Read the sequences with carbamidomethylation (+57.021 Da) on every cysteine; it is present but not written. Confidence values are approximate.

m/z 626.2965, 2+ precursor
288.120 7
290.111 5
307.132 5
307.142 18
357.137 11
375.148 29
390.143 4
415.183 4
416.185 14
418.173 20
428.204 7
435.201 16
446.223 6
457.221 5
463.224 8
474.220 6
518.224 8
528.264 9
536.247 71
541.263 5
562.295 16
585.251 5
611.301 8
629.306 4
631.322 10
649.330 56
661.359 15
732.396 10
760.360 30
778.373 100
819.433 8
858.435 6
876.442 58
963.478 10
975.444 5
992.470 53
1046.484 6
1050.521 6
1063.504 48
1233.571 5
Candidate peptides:
1. STADVELTQCK (99%)
Elemental formula: C50H86N14O21S
Explained intensity: 70%
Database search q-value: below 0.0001
Precursor neutral mass: 1250.578 Da
Order not shown by the fragments: S1-T2, C10-K11
Fragment annotation:
  307.142 y2+
  435.201 y3+
  536.247 y4+
  649.330 y5+
  778.373 y6+
  992.470 y8+
  1063.504 y9+
  375.148 b4+
  474.220 b5+
  418.173 y3-NH3+
  631.322 y5-H2O+
  760.360 y6-H2O+
  975.444 y8-NH3+
  1046.484 y9-NH3+
  357.137 b4-H2O+
  585.251 b6-H2O+
  446.223 a5+
  288.120 int TAD
  390.143 int TQC
  415.183 int ADVE

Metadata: Enzyme: trypsin. The instrument used was timsTOF Pro.